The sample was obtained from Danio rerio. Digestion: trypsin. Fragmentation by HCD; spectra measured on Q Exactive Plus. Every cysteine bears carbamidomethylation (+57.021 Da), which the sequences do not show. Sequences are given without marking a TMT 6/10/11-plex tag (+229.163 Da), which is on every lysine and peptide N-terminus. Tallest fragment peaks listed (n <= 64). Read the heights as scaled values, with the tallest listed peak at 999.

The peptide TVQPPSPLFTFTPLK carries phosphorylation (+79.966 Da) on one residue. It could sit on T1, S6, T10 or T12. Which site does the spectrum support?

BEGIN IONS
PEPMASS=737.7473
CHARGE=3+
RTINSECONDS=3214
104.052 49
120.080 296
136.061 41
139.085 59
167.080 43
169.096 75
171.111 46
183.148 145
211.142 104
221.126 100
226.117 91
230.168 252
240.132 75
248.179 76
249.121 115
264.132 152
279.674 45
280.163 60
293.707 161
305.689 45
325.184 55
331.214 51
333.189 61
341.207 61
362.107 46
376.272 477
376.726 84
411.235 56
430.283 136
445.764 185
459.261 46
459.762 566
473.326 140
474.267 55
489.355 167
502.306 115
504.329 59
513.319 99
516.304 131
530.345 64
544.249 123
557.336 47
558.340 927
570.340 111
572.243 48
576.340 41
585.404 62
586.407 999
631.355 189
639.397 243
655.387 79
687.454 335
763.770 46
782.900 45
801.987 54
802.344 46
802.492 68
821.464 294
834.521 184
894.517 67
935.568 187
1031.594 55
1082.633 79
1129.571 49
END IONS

Supporting ion data: y6 at 935.568, y7 at 1082.633 and b8 at 1129.571. Fit: S6, not T10. It is S6, and not T1, that fits b2 at 430.283, b3 at 558.340 and b4 at 655.387. For y4 at 687.454, y5 at 834.521 and y6 at 935.568, S6 gives a match and placement on T12 gives none. It is on S6, making the peptide TVQPPS[Phospho]PLFTFTPLK.

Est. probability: 99%
What each peak is:
120.080 → immonium F
183.148 → internal PL-CO
211.142 → internal PL
221.126 → internal FT-CO
226.117 → internal QP
230.168 → tag ion
249.121 → internal FT
293.707 → y3(2+)
325.184 → internal VQP
331.214 → b1
362.107 → internal PPS[Phospho]
376.272 → y1
430.283 → b2
489.355 → y2
530.345 → a3
558.340 → b3
572.243 → internal PPS[Phospho]PL
586.407 → y3
655.387 → b4
687.454 → y4
821.464 → b6-H3PO4
834.521 → y5
935.568 → y6
1031.594 → b8-H3PO4
1082.633 → y7
1129.571 → b8